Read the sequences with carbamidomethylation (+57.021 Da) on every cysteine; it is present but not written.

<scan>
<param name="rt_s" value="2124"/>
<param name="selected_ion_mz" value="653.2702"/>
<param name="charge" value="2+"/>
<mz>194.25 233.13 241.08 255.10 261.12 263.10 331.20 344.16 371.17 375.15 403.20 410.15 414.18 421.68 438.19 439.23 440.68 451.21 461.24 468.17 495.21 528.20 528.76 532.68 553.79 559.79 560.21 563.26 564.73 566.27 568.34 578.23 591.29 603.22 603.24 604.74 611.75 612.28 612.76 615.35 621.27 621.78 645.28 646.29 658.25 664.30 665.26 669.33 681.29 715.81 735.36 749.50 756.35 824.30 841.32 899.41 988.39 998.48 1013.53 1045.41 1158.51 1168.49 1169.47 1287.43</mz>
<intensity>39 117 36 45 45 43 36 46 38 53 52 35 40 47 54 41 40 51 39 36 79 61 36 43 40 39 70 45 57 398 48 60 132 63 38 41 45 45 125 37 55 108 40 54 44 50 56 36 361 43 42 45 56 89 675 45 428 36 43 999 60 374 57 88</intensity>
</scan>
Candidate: M[Oxidation]LGFCDYNNR
Est. probability: 0.99
Runners-up: none close
Mods: oxidation on M1
Elemental formula: C54H80N16O18S2
Error: -1.5 ppm
Cleavages seen: 6 of 9
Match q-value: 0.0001
Source protein: Complement C1q subcomponent subunit A (c1qa, A0A8L0DNC8)
Observed mass: 1304.526 Da
Fragment ions: 403.20 -> y_3; 566.27 -> y_4; 681.29 -> y_5; 841.32 -> y_6; 988.39 -> y_7; 1045.41 -> y_8; 261.12 -> b_2; 824.30 -> y_6-NH3; 233.13 -> a_2; 621.27 -> p-CH4SO²⁺

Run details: Peptides were produced with trypsin as the protease. The spectra were recorded on timsTOF Pro.